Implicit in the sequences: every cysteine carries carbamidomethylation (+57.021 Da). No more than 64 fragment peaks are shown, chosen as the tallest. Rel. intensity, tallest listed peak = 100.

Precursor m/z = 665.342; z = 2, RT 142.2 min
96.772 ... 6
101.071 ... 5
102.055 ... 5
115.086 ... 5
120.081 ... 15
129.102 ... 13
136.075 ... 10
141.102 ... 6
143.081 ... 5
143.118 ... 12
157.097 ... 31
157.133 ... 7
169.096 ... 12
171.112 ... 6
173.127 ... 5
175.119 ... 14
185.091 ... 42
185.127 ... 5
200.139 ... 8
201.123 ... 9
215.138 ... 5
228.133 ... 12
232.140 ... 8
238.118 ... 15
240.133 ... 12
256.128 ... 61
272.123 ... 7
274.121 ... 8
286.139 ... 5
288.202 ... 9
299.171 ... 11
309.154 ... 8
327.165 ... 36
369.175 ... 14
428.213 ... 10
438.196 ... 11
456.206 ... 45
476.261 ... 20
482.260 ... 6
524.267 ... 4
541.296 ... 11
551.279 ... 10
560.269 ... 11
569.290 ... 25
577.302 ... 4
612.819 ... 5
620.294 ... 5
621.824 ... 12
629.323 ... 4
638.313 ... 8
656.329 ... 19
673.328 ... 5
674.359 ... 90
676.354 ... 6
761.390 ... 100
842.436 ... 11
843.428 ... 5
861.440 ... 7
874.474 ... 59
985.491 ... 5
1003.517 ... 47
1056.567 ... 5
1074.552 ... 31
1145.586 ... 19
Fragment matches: 102.055 = imm. E | 115.086 = internal AA-CO | 120.081 = imm. F | 141.102 = internal PA-CO | 143.081 = internal AA | 157.097 = a2 | 169.096 = internal PA | 173.127 = internal LS-CO | 175.119 = y1 | 185.091 = b2 | 201.123 = internal LS | 228.133 = a3 | 232.140 = y2 | 238.118 = b3-H2O | 240.133 = internal PAA | 256.128 = b3 | 272.123 = internal AAE | 286.139 = internal SPT | 299.171 = a4 | 309.154 = b4-H2O | 327.165 = b4 | 369.175 = internal PAAE | 428.213 = a5 | 438.196 = b5-H2O | 456.206 = b5 | 476.261 = y4 | 482.260 = internal PAAEL | 541.296 = a6 | 551.279 = b6-H2O | 569.290 = b6 | 577.302 = y5 | 612.819 = y12-H2O 2+ | 621.824 = y12 2+ | 638.313 = b7-H2O | 674.359 = y6 | 761.390 = y7 | 874.474 = y8 | 1003.517 = y9 | 1074.552 = y10 | 1145.586 = y11
Top candidate: SPAAELSPTPFGR
Assignment confidence: 99%
PTMs: none
Elemental formula: C59H92N16O19
Calculated mass: 1328.6725 Da
Explained intensity: 83%
Backbone bonds with an ion: 11 of 12
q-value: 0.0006
Precursor neutral mass: 1328.669 Da
Residues the ladder does not order: P10-F11

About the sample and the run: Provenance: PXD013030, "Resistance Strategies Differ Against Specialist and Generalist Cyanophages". Recorded for this sample: organism: Synechococcus; treatment: cyanophage infection. The protein sample was treated with trypsin for digestion. Tandem mass spectra were obtained on Q Exactive by means of HCD fragmentation.